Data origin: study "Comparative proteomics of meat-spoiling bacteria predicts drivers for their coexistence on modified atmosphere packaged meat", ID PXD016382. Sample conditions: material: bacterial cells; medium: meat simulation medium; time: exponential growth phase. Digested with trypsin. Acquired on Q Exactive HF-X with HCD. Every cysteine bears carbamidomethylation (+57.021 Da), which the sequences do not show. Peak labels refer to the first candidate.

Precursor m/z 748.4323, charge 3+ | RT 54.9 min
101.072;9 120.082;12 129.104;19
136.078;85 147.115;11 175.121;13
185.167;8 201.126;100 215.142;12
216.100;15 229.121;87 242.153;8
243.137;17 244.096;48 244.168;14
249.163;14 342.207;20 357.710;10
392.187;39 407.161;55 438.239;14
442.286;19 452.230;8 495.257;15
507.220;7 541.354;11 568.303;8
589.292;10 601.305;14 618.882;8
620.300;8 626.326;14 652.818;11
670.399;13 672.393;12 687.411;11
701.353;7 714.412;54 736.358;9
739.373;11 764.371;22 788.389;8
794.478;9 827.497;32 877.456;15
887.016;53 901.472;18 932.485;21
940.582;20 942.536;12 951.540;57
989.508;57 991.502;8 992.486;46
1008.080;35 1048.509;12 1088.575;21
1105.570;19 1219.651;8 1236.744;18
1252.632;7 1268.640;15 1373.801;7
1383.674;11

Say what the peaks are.
* 175.121 = y1 +R
* 442.286 = y4 +PLG
* 541.354 = y5 +V
* 670.399 = y6 +E
* 1236.744 = y11
* 618.882 = y11++
* 1373.801 = y12 +H
* 687.411 = y12++
* 794.478 = y14++ +TI
* 887.016 = y16++ +GQ
* 951.540 = y17++ +E
* 1008.080 = y18++ +I
* 672.393 = y18+++
* 229.121 = b2 +DI
* 342.207 = b3 +I
* 942.536 = y17-H2O++
* 739.373 = b7-H2O
* 989.508 = b9-H2O
* 495.257 = b9-H2O++
* 601.305 = b11-H2O++
* 201.126 = a2
* 215.142 = int. TI
* 243.137 = int. IE
* 101.072 = Imm-Q

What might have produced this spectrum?
DIIEGQTIHPDKLLEVPLGR (prob. 99%)
Probable co-eluting peptide: KIDESQSLM(+15.99)QQIIPEDLLK [z=3] - y1 147.115, b6 701.353, y6 714.412, b7 788.389, y7 827.497, b8 901.472, y8 940.582, b9 1048.509